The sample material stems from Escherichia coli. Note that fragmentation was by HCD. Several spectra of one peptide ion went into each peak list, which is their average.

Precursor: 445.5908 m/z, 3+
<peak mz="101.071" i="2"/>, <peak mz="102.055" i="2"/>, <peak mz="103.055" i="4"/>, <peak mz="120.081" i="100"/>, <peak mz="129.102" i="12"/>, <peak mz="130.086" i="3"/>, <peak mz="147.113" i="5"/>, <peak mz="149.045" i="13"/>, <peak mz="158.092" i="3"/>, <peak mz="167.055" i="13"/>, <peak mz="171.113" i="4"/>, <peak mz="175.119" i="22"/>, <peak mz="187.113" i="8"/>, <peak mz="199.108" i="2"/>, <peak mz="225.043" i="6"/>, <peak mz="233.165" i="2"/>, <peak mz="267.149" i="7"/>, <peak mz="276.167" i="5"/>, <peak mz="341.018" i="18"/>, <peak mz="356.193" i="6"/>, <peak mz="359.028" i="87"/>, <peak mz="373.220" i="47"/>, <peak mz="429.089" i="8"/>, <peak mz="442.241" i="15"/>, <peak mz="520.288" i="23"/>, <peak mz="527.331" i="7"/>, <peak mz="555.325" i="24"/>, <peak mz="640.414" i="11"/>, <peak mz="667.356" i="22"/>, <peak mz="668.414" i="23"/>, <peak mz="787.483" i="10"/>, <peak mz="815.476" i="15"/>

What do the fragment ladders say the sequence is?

The precursor appears at m/z 445.5908 with charge 3+; its neutral mass is 1333.751 Da.

y ions: C-terminus first, starting mass water plus a proton (19.018):
y1 175.119: +156.101 = R
y2 276.167: +101.048 = T
y3 373.220: +97.053 = P
y4 520.288: +147.068 = F
y5 667.356: +147.068 = F
Subtracting the last y ion from MH+: 667.40 = a gap of unknown composition

b series, reading in from the N-terminus, initial value a proton (1.007):
b 442.241: +441.234 = a gap of unknown composition
b 555.325: +113.084 = L/I
b 668.414: +113.089 = L/I
b 815.476: +147.062 = F

These singly charged ions give only part of the sequence: [gap 441.234]LLFFPTR. L stands for leucine or isoleucine, which have the same mass.

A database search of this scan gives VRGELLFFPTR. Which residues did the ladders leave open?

441.234: VRGE, 441.234 by calculation
Peptide mass: 1333.751 Da (calculated).

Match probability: 0.99
Interpreted peaks: imm. E 102.06, b2-NH3++ 120.08, y1-NH3+ 158.09, internal PT-CO 171.11, y1+ 175.12, y3++ 187.11, internal PT 199.11, y2+ 276.17, y3-NH3+ 356.19, y3+ 373.22, b4+ 442.24, y4+ 520.29, a5+ 527.33, b5+ 555.33, a6+ 640.41, y5+ 667.36, b6+ 668.41, a7+ 787.48, b7+ 815.48